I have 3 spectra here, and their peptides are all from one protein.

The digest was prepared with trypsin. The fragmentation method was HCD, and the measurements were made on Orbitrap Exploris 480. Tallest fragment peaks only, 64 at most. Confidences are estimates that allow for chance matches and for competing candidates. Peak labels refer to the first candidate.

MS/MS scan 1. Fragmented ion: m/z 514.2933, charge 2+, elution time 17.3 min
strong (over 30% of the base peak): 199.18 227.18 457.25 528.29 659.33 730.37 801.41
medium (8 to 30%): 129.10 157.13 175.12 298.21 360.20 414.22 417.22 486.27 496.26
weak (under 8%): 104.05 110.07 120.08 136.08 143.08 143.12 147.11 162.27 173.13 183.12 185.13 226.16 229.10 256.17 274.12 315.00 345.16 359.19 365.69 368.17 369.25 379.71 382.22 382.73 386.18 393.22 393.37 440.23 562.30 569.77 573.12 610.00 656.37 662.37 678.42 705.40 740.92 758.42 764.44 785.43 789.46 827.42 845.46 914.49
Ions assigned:
104.05: imm(M)
143.08: internal AA
157.13: internal LA-28
175.12: y1
185.13: internal LA
199.18: a2
227.18: b2
256.17: internal LAA
274.12: internal AAM
298.21: b3
345.16: internal AAMA
360.20: y3
365.69: y7(2+)
369.25: b4
440.23: y4-17
457.25: y4
528.29: y5
659.33: y6
730.37: y7
801.41: y8
914.49: y9
Possible peptides:
1) LLAAMAPANR, probability 0.99

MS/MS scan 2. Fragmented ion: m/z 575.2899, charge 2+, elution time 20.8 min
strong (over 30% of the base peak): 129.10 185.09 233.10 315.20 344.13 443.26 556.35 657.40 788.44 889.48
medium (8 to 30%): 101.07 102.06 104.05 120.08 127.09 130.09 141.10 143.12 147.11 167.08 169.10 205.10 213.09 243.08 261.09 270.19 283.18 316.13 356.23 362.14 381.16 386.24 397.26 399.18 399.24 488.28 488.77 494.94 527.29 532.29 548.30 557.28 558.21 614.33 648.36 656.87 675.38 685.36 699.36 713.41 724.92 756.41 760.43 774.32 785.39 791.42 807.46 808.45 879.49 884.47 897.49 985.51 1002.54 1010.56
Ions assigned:
102.06: a1
104.05: imm(M)
129.10: y1-18
130.09: y1-17
141.10: internal AP-28
147.11: y1
169.10: internal AP
233.10: a2
243.08: b2-18
261.09: b2
315.20: y3
344.13: b3-18
362.14: b3
386.24: y4
443.26: y5
556.35: y6
657.40: y7
788.44: y8
889.48: y9
Possible peptides:
1) EMTMTLGAPAK, probability 0.99

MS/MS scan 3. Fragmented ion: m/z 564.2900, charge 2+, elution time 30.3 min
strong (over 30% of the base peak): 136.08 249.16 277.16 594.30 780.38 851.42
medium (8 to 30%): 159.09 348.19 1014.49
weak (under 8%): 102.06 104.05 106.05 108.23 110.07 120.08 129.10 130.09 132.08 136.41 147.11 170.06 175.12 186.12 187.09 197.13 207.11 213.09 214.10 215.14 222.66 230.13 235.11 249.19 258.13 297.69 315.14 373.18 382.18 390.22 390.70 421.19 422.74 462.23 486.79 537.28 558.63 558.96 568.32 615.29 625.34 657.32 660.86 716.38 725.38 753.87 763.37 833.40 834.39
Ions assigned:
120.08: imm(F)
136.08: imm(Y)
159.09: imm(W)
175.12: y1
207.11: internal YA-28
230.13: internal AW-28
235.11: internal YA
249.16: a2
258.13: internal AW
277.16: b2
348.19: b3
373.18: y3-17
382.18: y6-17(2+)
390.22: y3
390.70: y6(2+)
421.19: internal YAW
537.28: y4
594.30: y5
780.38: y6
851.42: y7
1014.49: y8
Possible peptides:
1) LYAWGFNTR, probability 0.99

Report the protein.
Glycoside hydrolase family 42 N-terminal domain-containing protein (C3Y92_14535, A0A4P6HNX7, Solidesulfovibrio carbinolicus).

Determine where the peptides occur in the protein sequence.
LYAWGFNTR (92-100), LLAAMAPANR (406-415), EMTMTLGAPAK (613-623).

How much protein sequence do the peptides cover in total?
Coverage = 30/641 residues = 5%.